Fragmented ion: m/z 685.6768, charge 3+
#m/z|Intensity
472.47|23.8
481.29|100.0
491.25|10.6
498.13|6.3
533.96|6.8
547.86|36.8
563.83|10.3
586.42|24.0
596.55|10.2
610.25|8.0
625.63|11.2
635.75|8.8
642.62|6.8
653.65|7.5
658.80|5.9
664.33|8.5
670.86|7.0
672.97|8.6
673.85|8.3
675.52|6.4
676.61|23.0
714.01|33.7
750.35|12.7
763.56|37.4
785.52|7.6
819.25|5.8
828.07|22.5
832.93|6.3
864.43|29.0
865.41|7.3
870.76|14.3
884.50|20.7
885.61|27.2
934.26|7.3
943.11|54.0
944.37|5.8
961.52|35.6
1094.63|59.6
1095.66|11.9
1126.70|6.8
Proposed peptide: GLDDEVRVPLPNGGEM(ox)NVK [99%]
PTMs: oxidation on M16
Calculated mass: 2054.0103 Da
Precursor mass error: -0.8 ppm
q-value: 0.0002
Order not shown by the fragments: G1-L2, G13-K19
Matched peaks:
  750.35 y7
  864.43 y8
  961.52 y9
  481.29 y9^2+
  586.42 y11^2+
  635.75 y12^2+
  714.01 y13^2+
  763.56 y14^2+
  828.07 y15^2+
  885.61 y16^2+
  943.11 y17^2+
  785.52 b7
  884.50 b8
  491.25 b9^2+
  1094.63 b10
  547.86 b10^2+
  596.55 b11^2+
  653.65 b12^2+
  472.47 y9-18^2+
  672.97 b13-18^2+
  865.41 y8 M+1
  1095.66 b10 M+1

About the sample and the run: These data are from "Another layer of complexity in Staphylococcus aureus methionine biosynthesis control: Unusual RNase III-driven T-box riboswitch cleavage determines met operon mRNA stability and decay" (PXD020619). The origin of the sample is Staphylococcus aureus subsp. aureus str. Newman. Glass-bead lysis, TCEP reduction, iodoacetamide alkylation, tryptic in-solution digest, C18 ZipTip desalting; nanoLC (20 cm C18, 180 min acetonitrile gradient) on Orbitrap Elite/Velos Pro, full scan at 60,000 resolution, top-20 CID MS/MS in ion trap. The sample: strain: Newman; material: cells; medium: chemically defined medium without methionine; treatment: methionine addition after methionine deprivation; dose: 10 mM methionine; time: 60 min after methionine addition; method: Orbitrap Elite, label-free. Digestion of the proteins employed trypsin. The method of fragmentation was CID. The fragment scans are low resolution (about ±0.5 m/z).